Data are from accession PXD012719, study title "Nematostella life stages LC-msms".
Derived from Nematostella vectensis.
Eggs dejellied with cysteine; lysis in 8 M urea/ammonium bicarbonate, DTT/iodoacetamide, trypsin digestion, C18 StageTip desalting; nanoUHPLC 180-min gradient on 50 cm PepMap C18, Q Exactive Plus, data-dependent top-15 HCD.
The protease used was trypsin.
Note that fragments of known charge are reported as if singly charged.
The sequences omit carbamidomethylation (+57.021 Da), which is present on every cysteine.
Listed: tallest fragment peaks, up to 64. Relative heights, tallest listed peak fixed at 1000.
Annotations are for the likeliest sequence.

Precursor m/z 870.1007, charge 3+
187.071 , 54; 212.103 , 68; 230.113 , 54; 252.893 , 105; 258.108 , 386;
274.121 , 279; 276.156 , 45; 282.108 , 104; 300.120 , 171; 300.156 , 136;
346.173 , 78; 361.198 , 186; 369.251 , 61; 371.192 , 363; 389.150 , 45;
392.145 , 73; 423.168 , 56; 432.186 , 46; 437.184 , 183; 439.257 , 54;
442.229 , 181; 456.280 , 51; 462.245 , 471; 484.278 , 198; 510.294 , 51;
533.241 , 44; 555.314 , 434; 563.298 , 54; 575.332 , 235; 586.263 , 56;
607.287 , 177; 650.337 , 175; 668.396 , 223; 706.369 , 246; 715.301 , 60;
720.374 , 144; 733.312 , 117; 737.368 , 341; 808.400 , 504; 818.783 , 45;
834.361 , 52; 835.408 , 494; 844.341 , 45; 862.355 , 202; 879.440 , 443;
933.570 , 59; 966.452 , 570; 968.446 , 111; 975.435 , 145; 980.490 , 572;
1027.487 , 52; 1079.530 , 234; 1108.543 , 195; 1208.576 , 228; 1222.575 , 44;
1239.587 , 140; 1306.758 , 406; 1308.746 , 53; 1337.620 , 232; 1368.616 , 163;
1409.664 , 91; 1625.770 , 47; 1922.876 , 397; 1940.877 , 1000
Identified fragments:
mz,ion
1940.88,y17+
966.45,y7+
835.41,y6+
462.25,y3+
555.31,b6+
1922.88,y17-H2O+
258.11,b3+
371.19,b4+
706.37,y5+
575.33,y4+
1079.53,y8+
1337.62,y10+
1208.58,y9+
668.40,b7+
484.28,b5+
361.20,y2+
300.16,DAL internal
212.10,PGG internal
369.25,ALIA internal
187.07,b2+
230.11,a3+
1027.49,y18++
456.28,a5+
432.19,PGGYG internal
Assignment: ADALIALPGGYGTAEELMEMITWR
Chance of being right: 99%
Formula: C116H182N28O36S2
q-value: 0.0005
Precursor neutral mass: 2607.280 Da
Order not shown by the fragments: A1-D2, P8-A14, W23-R24